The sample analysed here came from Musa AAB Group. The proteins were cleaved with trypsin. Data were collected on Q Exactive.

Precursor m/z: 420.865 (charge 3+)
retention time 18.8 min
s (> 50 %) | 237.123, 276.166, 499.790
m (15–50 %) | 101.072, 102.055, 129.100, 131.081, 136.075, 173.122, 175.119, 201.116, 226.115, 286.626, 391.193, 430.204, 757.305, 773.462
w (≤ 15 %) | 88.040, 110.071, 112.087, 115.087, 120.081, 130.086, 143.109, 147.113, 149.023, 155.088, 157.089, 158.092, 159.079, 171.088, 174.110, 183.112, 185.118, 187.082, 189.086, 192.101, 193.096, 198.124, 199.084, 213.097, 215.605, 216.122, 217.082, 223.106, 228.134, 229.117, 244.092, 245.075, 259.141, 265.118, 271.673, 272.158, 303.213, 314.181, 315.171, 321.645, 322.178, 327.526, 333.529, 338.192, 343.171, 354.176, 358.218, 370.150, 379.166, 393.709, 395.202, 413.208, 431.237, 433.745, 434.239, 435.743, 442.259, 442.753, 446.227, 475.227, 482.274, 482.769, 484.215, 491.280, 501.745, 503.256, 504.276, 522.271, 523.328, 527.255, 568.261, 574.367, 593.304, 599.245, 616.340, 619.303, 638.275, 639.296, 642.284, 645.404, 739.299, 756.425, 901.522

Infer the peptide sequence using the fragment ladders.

The precursor m/z of 420.865 at charge 3+ translates to a neutral mass of 1259.573 Da.

y-ion ladder, read starting at the C-terminus, from H2O plus a proton (19.018):
y1 175.119: +156.101 = R
y2 276.166: +101.047 = T
y3 391.193: +115.027 = D
y4 504.276: +113.083 = L/I
y5 619.303: +115.027 = D
Gap between the last y ion and the whole peptide (MH+): 641.28 = a gap that this step does not resolve

The b series is read from the N-terminus and starts from a proton (1.007):
b? 430.204: +429.197 = a gap that this step does not resolve
b? 527.255: +97.051 = P
b? 642.284: +115.029 = D
b? 757.305: +115.021 = D

So far the sequence reads {429.197}PDDLDTR, with masses in place of the unread parts. L = Leu or Ile.

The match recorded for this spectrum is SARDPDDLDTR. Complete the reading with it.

The gap of 429.197 is SARD, calculated 429.197.
Total: 1259.574 Da calculated, 1259.573 Da from the precursor.

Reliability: 0.99
Annotation: 175.12 (y1); 276.17 (y2); 391.19 (y3); 504.28 (y4); 619.30 (y5); 158.09 (b3(2+)); 430.20 (b4); 215.61 (b4(2+)); 527.26 (b5); 642.28 (b6); 321.65 (b6(2+)); 757.31 (b7); 259.14 (y2-NH3); 739.30 (b7-H2O); 370.15 (b7-H2O(2+)); 131.08 (a2); 343.17 (ARD internal); 484.22 (RDPD internal); 88.04 (D immonium); 112.09 (R-NH3 immonium)
Probably co-isolated: TYPQQAGTIRK [z=3] - 147.11 (y1); 265.12 (b2); 303.21 (y2); 574.37 (y5); 645.40 (y6); 773.46 (y7); 901.52 (y8)